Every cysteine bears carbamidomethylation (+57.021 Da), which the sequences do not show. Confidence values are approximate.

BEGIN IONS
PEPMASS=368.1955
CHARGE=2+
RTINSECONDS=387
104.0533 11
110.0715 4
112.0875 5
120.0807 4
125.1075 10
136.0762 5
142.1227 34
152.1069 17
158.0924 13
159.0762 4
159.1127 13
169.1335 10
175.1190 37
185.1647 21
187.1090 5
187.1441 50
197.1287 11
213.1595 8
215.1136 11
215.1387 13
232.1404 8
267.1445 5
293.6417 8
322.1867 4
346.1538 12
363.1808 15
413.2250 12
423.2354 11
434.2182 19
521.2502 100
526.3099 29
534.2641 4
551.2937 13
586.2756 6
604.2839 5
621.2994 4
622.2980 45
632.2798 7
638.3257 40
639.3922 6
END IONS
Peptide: LTSAMGR
Confidence: 0.99
Formula: C29H54N10O10S
Calculated monoisotopic mass: 734.3745 Da
Matched intensity: 56%
Backbone bonds with an ion: 6 of 6
Measured neutral mass: 734.376 Da
Fragment assignments: 104.0533 [immonium M], 112.0875 [immonium R-NH3], 158.0924 [y1-NH3], 159.0762 [internal SA], 175.1190 [y1], 187.1441 [a2], 197.1287 [b2-H2O], 215.1136 [y2-NH3], 215.1387 [b2], 232.1404 [y2], 346.1538 [y3-NH3], 363.1808 [y3], 434.2182 [y4], 521.2502 [y5], 604.2839 [y6-H2O], 622.2980 [y6]

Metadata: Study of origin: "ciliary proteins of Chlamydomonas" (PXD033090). Organism of origin: Chlamydomonas reinhardtii. The sample: strain: 21gr (CC-1690, mt+); genotype: wild type; material: cilia. Enzymatic digestion was performed using trypsin. MS2 spectra: HCD, acquired on Q Exactive HF.